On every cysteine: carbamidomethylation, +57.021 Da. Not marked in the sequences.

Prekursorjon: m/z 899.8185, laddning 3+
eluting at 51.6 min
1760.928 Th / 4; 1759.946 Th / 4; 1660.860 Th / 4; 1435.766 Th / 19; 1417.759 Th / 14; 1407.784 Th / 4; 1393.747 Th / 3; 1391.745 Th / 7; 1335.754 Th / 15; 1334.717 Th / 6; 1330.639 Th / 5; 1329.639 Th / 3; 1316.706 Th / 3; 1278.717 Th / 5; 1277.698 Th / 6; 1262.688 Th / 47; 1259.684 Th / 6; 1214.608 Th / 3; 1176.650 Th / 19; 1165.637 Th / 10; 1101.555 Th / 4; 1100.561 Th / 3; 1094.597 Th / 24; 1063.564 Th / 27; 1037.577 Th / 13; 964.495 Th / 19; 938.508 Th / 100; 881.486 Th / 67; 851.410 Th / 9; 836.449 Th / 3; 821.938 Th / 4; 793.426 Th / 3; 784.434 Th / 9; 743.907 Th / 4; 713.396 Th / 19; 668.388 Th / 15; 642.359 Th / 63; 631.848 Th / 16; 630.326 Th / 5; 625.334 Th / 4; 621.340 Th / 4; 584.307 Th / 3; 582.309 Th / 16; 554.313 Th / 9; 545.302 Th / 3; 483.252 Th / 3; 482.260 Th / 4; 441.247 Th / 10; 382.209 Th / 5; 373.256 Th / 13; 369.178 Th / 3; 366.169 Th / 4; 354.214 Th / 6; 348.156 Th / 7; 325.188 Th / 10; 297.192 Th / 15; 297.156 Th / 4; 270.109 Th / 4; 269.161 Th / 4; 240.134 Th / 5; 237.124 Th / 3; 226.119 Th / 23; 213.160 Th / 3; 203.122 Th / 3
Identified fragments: y3 (373.256) | y5 (545.302) | y6 (642.359) | y7 (713.396) | y8 (784.434) | y9 (881.486) | y9^2 (441.247) | y10 (938.508) | y11 (1037.577) | y12 (1094.597) | y13 (1165.637) | y14 (1262.688) | y14^2 (631.848) | b5 (582.309) | b8 (851.410) | b9 (964.495) | b10 (1063.564) | b11 (1176.650) | b12 (1277.698) | b13 (1334.717) | b14 (1435.766) | b18 (1759.946) | y6-NH3 (625.334) | b12-H2O (1259.684) | b13-H2O (1316.706) | b14-H2O (1417.759) | b16-H2O^2 (793.426) | b17-H2O^2 (821.938) | a2 (203.122) | a5 (554.313) | int(IV) (213.160) | int(PAG) (226.119) | int(PAA) (240.134) | int(PGD) (270.109) | int(GPAA) (297.156) | int(PAGV) (325.188) | int(PGDV) (369.178) | int(PAGVG) (382.209) | int(PGDIV) (482.260)
Matches: {"VMTLHPGDIVLTGTPAGVGPAAPGDVVR": "confident"}
Molecular formula: C119H197N33O36S; Monoisotopic mass: 2696.4320 Da; Intensity explained: 82%; Bond coverage: 18 of 27; From protein: Fumarylacetoacetase-like C-terminal domain-containing protein (FUG_LOCUS244920, A0A4U9ETA0); Species: Gibberella zeae; Stretches of unproven order: V1-H5, P6-D8, G24-D25, V26-R28

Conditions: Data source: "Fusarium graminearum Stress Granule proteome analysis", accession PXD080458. The analysed material came from Fusarium graminearum. Experimental condition: extract: stress granule-enriched fraction. Proteins were cut into peptides with trypsin. Acquisition instrument: Q Exactive.